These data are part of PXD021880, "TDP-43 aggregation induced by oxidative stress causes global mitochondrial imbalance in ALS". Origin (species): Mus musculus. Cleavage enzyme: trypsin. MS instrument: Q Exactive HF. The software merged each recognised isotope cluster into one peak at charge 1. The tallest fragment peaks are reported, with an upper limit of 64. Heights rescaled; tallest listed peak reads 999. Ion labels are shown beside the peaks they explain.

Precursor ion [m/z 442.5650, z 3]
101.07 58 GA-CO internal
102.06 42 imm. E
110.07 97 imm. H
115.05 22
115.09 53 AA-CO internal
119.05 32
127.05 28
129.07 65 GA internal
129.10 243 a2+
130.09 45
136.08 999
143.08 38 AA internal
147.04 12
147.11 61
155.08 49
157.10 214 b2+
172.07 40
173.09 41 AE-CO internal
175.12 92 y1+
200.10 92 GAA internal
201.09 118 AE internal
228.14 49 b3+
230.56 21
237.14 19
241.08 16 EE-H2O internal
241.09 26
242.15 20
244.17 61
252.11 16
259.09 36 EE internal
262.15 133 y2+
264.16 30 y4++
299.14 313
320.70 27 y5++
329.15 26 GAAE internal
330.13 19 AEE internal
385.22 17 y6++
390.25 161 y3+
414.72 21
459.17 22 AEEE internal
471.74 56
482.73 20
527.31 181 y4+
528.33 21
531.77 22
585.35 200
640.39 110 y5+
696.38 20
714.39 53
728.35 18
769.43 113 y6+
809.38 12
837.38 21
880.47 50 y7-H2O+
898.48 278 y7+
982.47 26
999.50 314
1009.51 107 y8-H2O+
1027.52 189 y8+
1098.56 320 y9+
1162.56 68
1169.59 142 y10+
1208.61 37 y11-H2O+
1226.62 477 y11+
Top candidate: VGAAEEELHKSR
Assignment confidence: 99%
Runners-up: nothing close
Mods: none
Chemical formula: C55H92N18O20
Bond coverage: 11 of 11
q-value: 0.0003
Protein match: Ribosome-binding protein 1 (Rrbp1, Q99PL5)
Protein's organism: Mus musculus
Observed mass: 1324.673 Da
Order not fixed by the main ion series: none